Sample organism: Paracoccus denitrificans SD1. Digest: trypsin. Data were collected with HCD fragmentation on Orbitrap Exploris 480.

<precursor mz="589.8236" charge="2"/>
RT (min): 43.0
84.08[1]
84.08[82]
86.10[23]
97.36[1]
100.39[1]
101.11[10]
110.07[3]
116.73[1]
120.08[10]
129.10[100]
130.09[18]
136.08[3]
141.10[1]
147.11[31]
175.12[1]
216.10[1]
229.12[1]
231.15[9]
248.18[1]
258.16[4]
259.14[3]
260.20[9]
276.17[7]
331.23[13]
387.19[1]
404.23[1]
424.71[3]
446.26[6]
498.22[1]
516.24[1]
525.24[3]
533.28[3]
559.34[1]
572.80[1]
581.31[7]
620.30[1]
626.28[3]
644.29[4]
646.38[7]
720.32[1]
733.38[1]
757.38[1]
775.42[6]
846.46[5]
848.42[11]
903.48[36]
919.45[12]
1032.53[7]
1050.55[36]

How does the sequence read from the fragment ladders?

The precursor ion at m/z 589.8236 carries charge 2+, so its neutral mass is 1177.633 Da.

y ladder, read from the C-terminal end, beginning with water plus a proton (19.018):
y1 147.11: +128.09 = K
y2 260.20: +113.09 = L/I
y3 331.23: +71.03 = A
y4 446.26: +115.03 = D
y5 559.34: +113.08 = L/I
y6 646.38: +87.04 = S
y7 775.42: +129.04 = E
y8 846.46: +71.04 = A
y9 903.48: +57.02 = G
y10 1050.55: +147.07 = F
Last y -> MH+ (whole peptide): 128.09 = K

b fragments, read from the N-terminus, starting with one proton (1.007):
b2 276.17: +275.16 = a mass that would fit F + K
b? 404.23: +128.06 = a mass that would fit Q, or A + G
b? 533.28: +129.05 = E
b? 620.30: +87.02 = S
b? 733.38: +113.08 = L/I
b? 848.42: +115.04 = D
b? 919.45: +71.03 = A
b? 1032.53: +113.08 = L/I
Delta mass, final b ion to full peptide (MH+ minus water): 128.10 = K

With a calculated mass of 1177.634 Da, KFGAESLDALK is the matched peptide. Note that the steps do not separate L from I.

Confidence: 99%
What each peak is:
| m/z | ion |
|---|---|
| 84.08 | imm. K-17 |
| 86.10 | imm. L/I |
| 101.11 | a1 |
| 120.08 | imm. F |
| 129.10 | y1-18 |
| 130.09 | y1-17 |
| 147.11 | y1 |
| 229.12 | LD internal |
| 248.18 | a2 |
| 258.16 | b2-18 |
| 259.14 | b2-17 |
| 260.20 | y2 |
| 276.17 | b2 |
| 331.23 | y3 |
| 387.19 | SLDA internal |
| 404.23 | b4 |
| 424.71 | b8^2 |
| 446.26 | y4 |
| 533.28 | b5 |
| 559.34 | y5 |
| 581.31 | p-17^2 |
| 620.30 | b6 |
| 646.38 | y6 |
| 733.38 | b7 |
| 775.42 | y7 |
| 846.46 | y8 |
| 848.42 | b8 |
| 903.48 | y9 |
| 919.45 | b9 |
| 1032.53 | b10 |
| 1050.55 | y10 |